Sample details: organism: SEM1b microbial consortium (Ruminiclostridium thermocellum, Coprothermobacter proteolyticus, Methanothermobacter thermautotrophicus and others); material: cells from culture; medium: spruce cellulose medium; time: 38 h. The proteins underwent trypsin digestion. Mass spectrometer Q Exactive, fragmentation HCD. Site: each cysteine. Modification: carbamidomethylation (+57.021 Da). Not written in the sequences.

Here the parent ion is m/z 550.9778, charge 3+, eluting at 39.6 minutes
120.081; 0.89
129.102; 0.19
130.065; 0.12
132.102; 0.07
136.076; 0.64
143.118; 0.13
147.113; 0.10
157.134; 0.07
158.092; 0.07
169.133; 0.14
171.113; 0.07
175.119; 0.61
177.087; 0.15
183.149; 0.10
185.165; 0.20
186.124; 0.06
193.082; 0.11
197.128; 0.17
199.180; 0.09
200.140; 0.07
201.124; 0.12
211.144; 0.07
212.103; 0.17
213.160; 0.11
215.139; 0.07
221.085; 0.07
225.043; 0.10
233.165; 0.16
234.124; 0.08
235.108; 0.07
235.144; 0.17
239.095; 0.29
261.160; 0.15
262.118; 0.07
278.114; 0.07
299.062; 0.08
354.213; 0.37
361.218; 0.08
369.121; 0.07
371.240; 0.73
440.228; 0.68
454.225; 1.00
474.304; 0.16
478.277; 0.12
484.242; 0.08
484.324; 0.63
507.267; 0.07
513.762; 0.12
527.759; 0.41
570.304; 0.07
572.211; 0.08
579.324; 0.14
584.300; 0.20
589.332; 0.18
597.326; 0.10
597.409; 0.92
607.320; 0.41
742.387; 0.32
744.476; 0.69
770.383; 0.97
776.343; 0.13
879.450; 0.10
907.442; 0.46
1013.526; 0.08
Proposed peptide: [-17.0265]-QPLREYHFLIPVR - firm, 99%
Monoisotopic mass: 1649.9042 Da | Matched intensity: 69% | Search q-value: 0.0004 | Protein: Glutamate dehydrogenase (gdhA, L7VIT7) | Taxon: Thermoclostridium stercorarium | Observed mass: 1649.912 Da
Peak assignments:
imm(F) 120.081
imm(Y) 136.076
y1-NH3 158.092
int. PV-CO 169.133
y1 175.119
int. PL-CO 183.149
y3++ 186.124
int. PV 197.128
int. PL 211.144
int. FL-CO 233.165
int. FL 261.160
y3-NH3 354.213
y3 371.240
b7++ 454.225
b4 478.277
y4 484.324
b8++ 527.759
a5 579.324
b9++ 584.300
y5 597.409
b5 607.320
a6 742.387
y6 744.476
b6 770.383
a7 879.450
b7 907.442